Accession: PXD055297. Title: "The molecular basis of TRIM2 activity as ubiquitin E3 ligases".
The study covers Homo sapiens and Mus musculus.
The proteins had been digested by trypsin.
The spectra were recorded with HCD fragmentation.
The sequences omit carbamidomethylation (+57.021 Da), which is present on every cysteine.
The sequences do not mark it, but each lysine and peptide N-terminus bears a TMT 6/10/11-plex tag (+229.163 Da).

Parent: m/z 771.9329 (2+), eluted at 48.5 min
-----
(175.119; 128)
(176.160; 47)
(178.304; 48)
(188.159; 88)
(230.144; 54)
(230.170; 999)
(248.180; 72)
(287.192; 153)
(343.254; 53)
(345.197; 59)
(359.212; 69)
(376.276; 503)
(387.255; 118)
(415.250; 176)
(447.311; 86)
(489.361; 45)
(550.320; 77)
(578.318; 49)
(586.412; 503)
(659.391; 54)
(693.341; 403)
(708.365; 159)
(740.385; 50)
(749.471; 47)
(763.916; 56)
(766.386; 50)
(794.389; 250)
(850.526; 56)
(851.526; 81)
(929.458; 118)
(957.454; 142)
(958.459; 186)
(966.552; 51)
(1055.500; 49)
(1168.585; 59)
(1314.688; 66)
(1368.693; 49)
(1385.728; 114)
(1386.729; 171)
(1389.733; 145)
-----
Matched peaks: 376.276 y1; 489.361 y2; 586.412 y3; 749.471 y4; 850.526 y5; 287.192 b1; 415.250 b2; 578.318 b3; 693.341 b4; 794.389 b5; 957.454 b6; 387.255 a2; 550.320 a3; 929.458 a6; 230.170 tag ion
Candidates, best first:
* GQYN(deam)TYPIK 99%
Modifications: deamidation on N4
Chemical formula: C66[13C]8H113N13[15N]2O20
Precursor error: +1.1 ppm
Backbone bonds with an ion: 8 of 8
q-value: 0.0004
Observed mass: 1541.851 Da